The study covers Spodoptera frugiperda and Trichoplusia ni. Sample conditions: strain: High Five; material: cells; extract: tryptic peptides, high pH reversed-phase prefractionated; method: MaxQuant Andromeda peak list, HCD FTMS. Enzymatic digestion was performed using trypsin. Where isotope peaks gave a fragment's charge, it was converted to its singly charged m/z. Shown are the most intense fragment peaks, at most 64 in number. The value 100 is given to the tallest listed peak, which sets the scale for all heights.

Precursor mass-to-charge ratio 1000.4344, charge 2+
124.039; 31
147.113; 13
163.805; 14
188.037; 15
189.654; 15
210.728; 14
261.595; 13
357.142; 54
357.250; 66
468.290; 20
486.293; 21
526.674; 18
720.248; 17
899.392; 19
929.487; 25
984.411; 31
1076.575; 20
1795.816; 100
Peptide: GM[Oxidation]PSGDSM[Oxidation]EFNTLDEPIK
Confidence: 0.90
Modified residues: oxidation on M2 and oxidation on M8; Elemental formula: C83H130N20O33S2; Intensity explained: 63%; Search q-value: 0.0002; Protein match: Protein YIPF (LOC113497220, A0A7E5VVV5); Protein's organism: Trichoplusia ni; Precursor neutral mass: 1998.854 Da; Stretches of unproven order: G1-M2, P3-E9, N11-D14, P16-I17
Peak assignments: 147.113 -> y1; 357.142 -> internal PSGD; 357.250 -> y3; 468.290 -> y4-H2O; 486.293 -> y4; 929.487 -> y8; 1076.575 -> y9; 1795.816 -> y16